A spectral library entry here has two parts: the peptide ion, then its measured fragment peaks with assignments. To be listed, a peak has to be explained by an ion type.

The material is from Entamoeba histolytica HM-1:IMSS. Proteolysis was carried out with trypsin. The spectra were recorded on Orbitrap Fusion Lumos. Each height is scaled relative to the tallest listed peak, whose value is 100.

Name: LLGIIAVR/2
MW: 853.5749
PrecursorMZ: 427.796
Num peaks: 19
143.118 4 internal LG-28
158.092 1 y1-17
171.113 4 internal LG
175.119 9 y1
185.128 1 internal IA
199.180 52 a2
227.176 13 b2
257.161 3 y2-17
274.188 2 y2
284.197 15 b3
328.198 3 y3-17
345.225 7 y3
355.234 4 internal GIIA
441.283 1 y4-17
458.309 22 y4
571.393 6 y5
611.388 2 y6-17
628.413 100 y6
741.497 19 y7
Probability: 0.99

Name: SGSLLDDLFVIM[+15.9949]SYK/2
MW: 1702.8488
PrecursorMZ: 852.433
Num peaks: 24
173.128 18 internal SL-28
201.124 36 internal SL
214.083 36 b3-18
232.093 100 b3
317.182 22 a4
327.166 58 b4-18
344.145 30 internal LDD
345.178 36 b4
397.209 18 y3
544.243 44 y4
593.332 33 y5-64
657.330 23 y5
692.398 22 y6-64
756.397 37 y6
839.465 39 y7-64
903.465 54 y7
1016.556 20 y8
1067.572 22 y9-64
1068.583 25 y9-64 iso1
1131.577 31 y9
1182.604 72 y10-64
1246.609 83 y10
1295.685 48 y11-64
1359.677 42 y11
Probability: 0.99

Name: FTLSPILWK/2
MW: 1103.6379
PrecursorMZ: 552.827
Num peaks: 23
120.081 100 F immonium
129.102 19 y1-18
130.086 9 y1-17
147.113 14 y1
159.092 9 W immonium
173.128 8 internal LS-28
183.149 10 internal PI-28
187.144 12 internal TL-28
201.123 21 internal LS
211.145 11 internal PI
215.138 8 internal TL
221.129 33 a2
227.176 5 internal IL
231.113 16 b2-18
249.124 12 b2
324.229 10 internal PIL
333.192 16 y2
344.197 4 b3-18
411.260 8 internal LSPI
446.277 14 y3
656.411 22 y5
743.442 21 y6
856.529 17 y7
Probability: 0.99

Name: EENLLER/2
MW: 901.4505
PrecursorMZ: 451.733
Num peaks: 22
102.055 28 a1
158.092 6 y1-17
175.119 77 y1
200.139 18 internal NL-28
215.139 5 internal LE-28
228.134 20 internal NL
231.098 32 a2
241.082 37 b2-18
243.134 5 internal LE
259.092 10 b2
286.151 8 y2-18
287.135 5 y2-17
304.161 72 y2
355.125 64 b3-18
373.136 6 b3
400.221 5 y3-17
417.246 100 y3
468.209 4 b4-18
530.329 36 y4
627.345 18 y5-17
644.372 72 y5
773.413 9 y6
Probability: 0.99

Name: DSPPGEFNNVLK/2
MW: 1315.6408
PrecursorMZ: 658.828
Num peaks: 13
147.113 23 y1
175.071 5 a2
185.055 3 b2-18
260.197 12 y2
282.108 6 b3-18
509.272 37 y9^2
557.798 100 y10^2
587.348 4 y5
734.418 7 y6
920.483 19 y8
1000.504 6 y9-17
1017.535 58 y9
1114.587 7 y10
Probability: 0.99

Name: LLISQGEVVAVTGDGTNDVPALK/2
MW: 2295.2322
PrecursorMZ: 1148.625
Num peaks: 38
169.097 8 internal PA
199.181 16 a2
201.124 5 internal IS
216.098 9 internal SQ
227.176 32 b2
260.197 8 y2
273.120 4 internal SQG
282.181 9 internal PAL
286.140 5 internal GEV
311.172 6 internal ISQ-18
315.131 4 internal QGE
329.182 7 internal ISQ
331.234 4 y3
340.259 7 b3
386.203 4 internal ISQG
402.162 8 internal SQGE
427.291 5 b4
428.287 100 y4
442.266 5 internal LISQ
527.356 22 y5
612.372 5 b6
642.383 4 y6
741.414 10 b7
756.426 5 y7
840.482 10 b8
914.495 20 y9
939.549 7 b9
1010.584 5 b10
1086.542 23 y11
1187.590 48 y12
1286.658 26 y13
1340.673 3 y14-17
1357.695 47 y14
1456.764 29 y15
1555.837 16 y16
1684.871 4 y17
1741.897 14 y18
1956.985 4 y20
Probability: 0.99